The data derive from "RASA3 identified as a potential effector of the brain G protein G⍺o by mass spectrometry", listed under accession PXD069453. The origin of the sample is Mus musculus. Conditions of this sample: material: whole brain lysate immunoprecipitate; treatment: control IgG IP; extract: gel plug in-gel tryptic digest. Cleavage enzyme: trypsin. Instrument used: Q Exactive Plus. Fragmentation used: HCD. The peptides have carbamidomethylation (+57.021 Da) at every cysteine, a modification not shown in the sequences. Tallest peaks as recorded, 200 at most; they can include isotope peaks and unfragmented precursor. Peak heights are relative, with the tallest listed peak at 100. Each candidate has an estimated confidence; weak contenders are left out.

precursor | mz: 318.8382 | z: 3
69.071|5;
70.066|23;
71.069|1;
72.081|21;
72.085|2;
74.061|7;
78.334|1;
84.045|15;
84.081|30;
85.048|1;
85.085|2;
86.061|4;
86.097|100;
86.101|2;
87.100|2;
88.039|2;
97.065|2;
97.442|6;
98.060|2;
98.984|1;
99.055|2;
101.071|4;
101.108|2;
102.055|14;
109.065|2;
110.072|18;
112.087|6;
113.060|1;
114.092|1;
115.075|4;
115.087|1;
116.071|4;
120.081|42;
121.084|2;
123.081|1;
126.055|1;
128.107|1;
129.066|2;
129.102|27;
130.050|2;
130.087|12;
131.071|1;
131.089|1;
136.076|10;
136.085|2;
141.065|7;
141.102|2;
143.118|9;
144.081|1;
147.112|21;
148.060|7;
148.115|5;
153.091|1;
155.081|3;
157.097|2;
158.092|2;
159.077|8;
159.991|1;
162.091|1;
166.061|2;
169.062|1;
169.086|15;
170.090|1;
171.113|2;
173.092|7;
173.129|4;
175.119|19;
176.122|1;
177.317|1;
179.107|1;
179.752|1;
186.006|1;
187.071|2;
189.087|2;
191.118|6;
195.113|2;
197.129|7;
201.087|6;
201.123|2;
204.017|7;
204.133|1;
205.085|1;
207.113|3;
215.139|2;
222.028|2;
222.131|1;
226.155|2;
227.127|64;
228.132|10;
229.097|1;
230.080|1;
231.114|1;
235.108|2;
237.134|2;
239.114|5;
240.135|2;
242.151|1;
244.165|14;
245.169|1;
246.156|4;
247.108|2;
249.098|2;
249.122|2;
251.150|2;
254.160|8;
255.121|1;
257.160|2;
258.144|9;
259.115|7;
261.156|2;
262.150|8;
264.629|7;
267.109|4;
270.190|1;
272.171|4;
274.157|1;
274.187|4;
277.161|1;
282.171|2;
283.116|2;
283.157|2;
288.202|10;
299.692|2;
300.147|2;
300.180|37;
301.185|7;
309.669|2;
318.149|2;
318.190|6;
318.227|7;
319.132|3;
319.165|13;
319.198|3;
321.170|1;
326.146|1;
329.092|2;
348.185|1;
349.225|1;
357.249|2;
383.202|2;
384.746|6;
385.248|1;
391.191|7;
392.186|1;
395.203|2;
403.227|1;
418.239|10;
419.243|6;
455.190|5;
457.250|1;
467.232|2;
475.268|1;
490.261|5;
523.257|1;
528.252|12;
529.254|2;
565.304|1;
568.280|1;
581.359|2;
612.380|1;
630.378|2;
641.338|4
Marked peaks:
mz,ion
84.045,immonium E-H2O
85.048,immonium E-H2O M+1
86.097,immonium L/I
87.100,immonium L/I M+1
102.055,immonium E
110.072,immonium H
112.087,immonium R-NH3
158.092,y1-NH3
175.119,y1
176.122,y1 M+1
262.150,y2
264.629,y4++
321.170,y5++
391.191,y3
528.252,y4
529.254,y4 M+1
641.338,y5
Likeliest peptide: IAEIHESR 95%
PTMs: none; Elemental formula: C40H67N13O14; Share of listed intensity explained: 24%; Backbone bonds with an ion: 5 of 7; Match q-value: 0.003; Source protein: Phosphatidylinositol 3-kinase regulatory subunit beta (Pik3r2, O08908); Location: 526-533; Neutral mass: 953.493 Da